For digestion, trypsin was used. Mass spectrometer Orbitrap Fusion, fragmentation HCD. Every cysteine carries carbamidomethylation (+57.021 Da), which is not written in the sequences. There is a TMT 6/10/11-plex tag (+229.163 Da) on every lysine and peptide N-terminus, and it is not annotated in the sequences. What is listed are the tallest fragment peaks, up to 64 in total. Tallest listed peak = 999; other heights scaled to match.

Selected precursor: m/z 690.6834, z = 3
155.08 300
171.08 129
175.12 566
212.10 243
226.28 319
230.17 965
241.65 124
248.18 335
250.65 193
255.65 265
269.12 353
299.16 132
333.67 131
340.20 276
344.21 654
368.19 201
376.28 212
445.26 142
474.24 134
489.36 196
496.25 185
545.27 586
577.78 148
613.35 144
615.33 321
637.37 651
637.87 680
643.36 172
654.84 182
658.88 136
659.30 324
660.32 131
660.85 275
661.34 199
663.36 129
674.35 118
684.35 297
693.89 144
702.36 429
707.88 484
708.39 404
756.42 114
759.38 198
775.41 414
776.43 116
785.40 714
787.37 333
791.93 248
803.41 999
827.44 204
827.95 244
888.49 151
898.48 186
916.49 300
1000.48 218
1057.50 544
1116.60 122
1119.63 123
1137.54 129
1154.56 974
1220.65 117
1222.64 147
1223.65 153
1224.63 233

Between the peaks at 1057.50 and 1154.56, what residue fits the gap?
With a residue mass of 97.05, proline (P) matches the gap of 97.06.

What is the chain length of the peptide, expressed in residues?
19 residues long.

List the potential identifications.
NPSSSTLPGGGVQNPSADR
Chance of being right: 0.99

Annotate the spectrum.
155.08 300 ?
171.08 129 ?
175.12 566 y1
212.10 243 internal PGG
226.28 319 ?
230.17 965 tag ion
241.65 124 ?
248.18 335 ?
250.65 193 ?
255.65 265 ?
269.12 353 internal PGGG
299.16 132 ?
333.67 131 ?
340.20 276 ?
344.21 654 b1
368.19 201 internal PGGGV
376.28 212 ?
445.26 142 ?
474.24 134 ?
489.36 196 ?
496.25 185 internal PGGGVQ
545.27 586 y5
577.78 148 y12(2+)
613.35 144 ?
615.33 321 b4
637.37 651 ?
637.87 680 ?
643.36 172 ?
654.84 182 ?
658.88 136 ?
659.30 324 ?
660.32 131 ?
660.85 275 ?
661.34 199 ?
663.36 129 ?
674.35 118 ?
684.35 297 b5-H2O
693.89 144 ?
702.36 429 b5
707.88 484 ?
708.39 404 ?
756.42 114 ?
759.38 198 ?
775.41 414 a6
776.43 116 ?
785.40 714 b6-H2O
787.37 333 y7
791.93 248 ?
803.41 999 b6
827.44 204 ?
827.95 244 ?
888.49 151 ?
898.48 186 b7-H2O
916.49 300 b7
1000.48 218 y10
1057.50 544 y11
1116.60 122 ?
1119.63 123 ?
1137.54 129 y12-NH3
1154.56 974 y12
1220.65 117 ?
1222.64 147 ?
1223.65 153 ?
1224.63 233 ?